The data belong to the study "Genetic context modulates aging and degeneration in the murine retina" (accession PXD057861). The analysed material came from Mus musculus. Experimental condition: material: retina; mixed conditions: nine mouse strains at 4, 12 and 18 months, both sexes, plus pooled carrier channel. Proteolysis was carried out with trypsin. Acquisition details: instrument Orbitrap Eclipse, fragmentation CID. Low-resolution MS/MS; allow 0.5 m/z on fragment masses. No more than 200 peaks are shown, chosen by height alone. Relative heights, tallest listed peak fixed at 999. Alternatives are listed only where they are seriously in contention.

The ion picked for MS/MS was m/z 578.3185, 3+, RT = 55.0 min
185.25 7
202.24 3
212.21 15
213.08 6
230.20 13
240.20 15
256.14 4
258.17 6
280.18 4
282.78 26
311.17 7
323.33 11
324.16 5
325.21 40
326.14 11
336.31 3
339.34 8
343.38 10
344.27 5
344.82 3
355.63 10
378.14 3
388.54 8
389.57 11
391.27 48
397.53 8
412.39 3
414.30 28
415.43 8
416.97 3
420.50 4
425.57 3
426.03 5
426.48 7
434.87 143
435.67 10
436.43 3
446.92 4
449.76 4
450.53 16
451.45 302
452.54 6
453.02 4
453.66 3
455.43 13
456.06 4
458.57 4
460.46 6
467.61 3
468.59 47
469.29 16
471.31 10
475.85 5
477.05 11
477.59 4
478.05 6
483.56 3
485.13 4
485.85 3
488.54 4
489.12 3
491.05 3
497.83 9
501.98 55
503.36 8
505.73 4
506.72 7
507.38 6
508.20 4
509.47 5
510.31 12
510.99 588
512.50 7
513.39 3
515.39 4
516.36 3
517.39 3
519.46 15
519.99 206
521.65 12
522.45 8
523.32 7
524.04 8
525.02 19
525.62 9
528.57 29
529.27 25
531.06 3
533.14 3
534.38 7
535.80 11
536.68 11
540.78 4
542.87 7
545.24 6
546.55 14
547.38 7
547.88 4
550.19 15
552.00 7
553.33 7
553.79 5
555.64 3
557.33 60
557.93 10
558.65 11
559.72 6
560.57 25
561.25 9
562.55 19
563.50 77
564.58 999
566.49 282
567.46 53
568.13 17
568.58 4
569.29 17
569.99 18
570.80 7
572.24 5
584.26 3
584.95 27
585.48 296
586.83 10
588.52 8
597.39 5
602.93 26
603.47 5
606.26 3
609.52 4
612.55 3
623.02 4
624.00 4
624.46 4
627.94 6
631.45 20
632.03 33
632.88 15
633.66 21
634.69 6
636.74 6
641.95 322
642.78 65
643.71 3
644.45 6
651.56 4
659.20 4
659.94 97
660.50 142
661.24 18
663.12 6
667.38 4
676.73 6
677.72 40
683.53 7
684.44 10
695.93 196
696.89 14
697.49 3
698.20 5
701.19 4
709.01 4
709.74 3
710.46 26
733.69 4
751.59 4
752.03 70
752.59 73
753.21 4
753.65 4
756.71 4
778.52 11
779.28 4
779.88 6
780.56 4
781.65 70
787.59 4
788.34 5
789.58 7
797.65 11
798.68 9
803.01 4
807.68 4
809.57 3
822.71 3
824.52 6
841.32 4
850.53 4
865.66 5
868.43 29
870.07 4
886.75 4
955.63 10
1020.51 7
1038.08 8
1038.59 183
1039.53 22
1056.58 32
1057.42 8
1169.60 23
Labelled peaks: 282.78 y2(2+), 391.27 b7(2+), 434.87 b8(2+), 451.45 y1, 452.54 y1 M+1, 519.99 b10-H2O(2+), 564.58 y2, 585.48 b11(2+), 641.95 b12(2+), 660.50 y3-NH3, 677.72 y3, 710.46 b6, 781.65 b7, 868.43 b8, 1038.59 b10-H2O, 1039.53 b10-H2O M+1, 1056.58 b10, 1057.42 b10 M+1, 1169.60 b11
Rank 1: HEDTNLASSTIIK(tmtpro)
Probability: 0.99
Alternatives: nothing close
PTMs: a TMTpro tag on K13; Theoretical neutral mass: 1731.9328 Da; Explained intensity: 49%; Bond coverage: 6 of 12; Organism: Mus musculus; Measured neutral mass: 1731.934 Da